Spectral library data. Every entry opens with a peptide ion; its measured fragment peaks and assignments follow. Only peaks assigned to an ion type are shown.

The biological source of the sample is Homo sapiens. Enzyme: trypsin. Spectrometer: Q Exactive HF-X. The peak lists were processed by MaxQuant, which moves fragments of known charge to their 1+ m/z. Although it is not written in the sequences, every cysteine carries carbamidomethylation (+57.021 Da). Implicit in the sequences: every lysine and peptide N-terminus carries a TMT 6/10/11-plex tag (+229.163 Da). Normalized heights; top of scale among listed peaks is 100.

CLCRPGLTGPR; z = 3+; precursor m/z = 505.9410
112.087 16 immonium R-NH3
133.043 13 immonium C(cam)
157.109 4 y1-H2O
158.093 14 y1-NH3
175.120 49 y1
230.171 54 tag ion
255.146 20 y2-NH3
268.165 5 internal PGL
272.172 5 y2
312.167 10 y3-NH3
329.194 8 y3
362.207 9 a1
390.202 35 b1
430.242 16 y4
475.291 7 a2
503.287 22 b2
543.326 5 y5
600.349 13 y6
635.320 4 a3
663.318 7 b3
697.401 69 y7
791.425 8 a4
802.393 10 b4-NH3
819.419 17 b4
836.479 5 y8-NH3
956.466 5 b6-NH3
973.495 9 b6
996.508 7 y9-NH3
1086.579 3 b7
1109.593 7 y10-NH3
1126.620 8 y10
1159.631 10 a8
1169.615 4 b8-H2O
1187.627 10 b8
1216.654 16 a9
1244.648 19 b9
1515.813 100 precursor
Match probability: 99%

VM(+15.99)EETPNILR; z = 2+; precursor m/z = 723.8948
102.055 6 immonium E
112.087 5 immonium R-NH3
157.109 2 y1-H2O
158.093 8 y1-NH3
175.120 54 y1
230.171 100 tag ion
271.177 5 y2-NH3
288.204 4 y2
301.245 59 a1
325.188 7 internal PNI
329.240 20 b1
412.277 4 b2-CH4SO
498.304 3 y4-NH3
541.320 5 b3-CH4SO
595.359 3 y5-NH3
612.386 11 y5
670.361 9 b4-CH4SO
713.433 10 y6
734.363 3 b4
771.411 14 b5-CH4SO
835.409 5 b5
842.477 6 y7
953.509 8 y8-H2O
971.521 6 y8
982.508 12 b7-CH4SO
1046.505 4 b7
1054.557 22 y9-CH4SO
1095.591 5 b8-CH4SO
Match probability: 99%